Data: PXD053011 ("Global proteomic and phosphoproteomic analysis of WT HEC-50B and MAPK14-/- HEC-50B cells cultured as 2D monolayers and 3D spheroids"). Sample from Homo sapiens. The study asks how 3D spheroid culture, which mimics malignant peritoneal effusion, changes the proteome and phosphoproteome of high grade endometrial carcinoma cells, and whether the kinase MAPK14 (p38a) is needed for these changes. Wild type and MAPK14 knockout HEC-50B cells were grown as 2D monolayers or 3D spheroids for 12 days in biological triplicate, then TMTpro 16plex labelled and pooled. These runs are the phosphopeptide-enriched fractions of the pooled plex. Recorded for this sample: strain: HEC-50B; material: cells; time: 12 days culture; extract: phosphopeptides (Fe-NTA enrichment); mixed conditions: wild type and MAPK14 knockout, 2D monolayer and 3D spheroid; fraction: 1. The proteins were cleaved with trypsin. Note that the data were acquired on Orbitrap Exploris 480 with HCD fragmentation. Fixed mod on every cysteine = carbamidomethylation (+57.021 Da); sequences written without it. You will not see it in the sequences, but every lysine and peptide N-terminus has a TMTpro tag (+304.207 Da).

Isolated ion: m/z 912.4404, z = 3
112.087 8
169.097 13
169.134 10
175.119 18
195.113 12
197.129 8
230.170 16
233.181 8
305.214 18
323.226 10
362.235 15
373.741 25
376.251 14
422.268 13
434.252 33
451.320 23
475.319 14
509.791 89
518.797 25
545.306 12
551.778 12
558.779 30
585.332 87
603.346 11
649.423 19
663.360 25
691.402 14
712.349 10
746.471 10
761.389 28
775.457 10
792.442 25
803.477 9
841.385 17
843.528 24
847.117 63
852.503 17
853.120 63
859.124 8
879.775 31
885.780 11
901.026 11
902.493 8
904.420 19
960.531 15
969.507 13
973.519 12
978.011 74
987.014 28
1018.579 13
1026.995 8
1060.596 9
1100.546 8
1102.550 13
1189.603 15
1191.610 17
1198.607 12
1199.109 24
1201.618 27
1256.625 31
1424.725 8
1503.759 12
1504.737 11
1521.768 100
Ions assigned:
ion	m/z
y1 +R	175.119
y4 +EQL	545.306
y9	1102.550
y9^2	551.778
y11 +PG	1256.625
y13 +PA	1424.725
y14 +P	1521.768
y14^2	761.389
y18^2	1026.995
b1 +G	362.235
y14-H2O	1503.759
y14-NH3	1504.737
y18-H3PO4^2	978.011
b4-H3PO4	585.332
b8-H3PO4^2	558.779
prec-H3PO4^3	879.775
imm. R-NH3	112.087
cleaved tag	305.214
Match: GPGS[Phospho]PPRT[Phospho]PPAPGPPSFEEQLR [90%]
Modifications: phosphorylation on S4 and phosphorylation on T8
Formula: C109[13C]7H182N30[15N]2O40P2
Precursor mass error: +5.5 ppm
Matched intensity: 37%
Bond coverage: 8 of 21
From protein: Ankyrin repeat domain-containing protein 13D (ANKRD13D, Q6ZTN6)
Order not shown by the fragments: P2-S4, P5-T8, P10-A11, P12-G13, P14-E18, E19-L21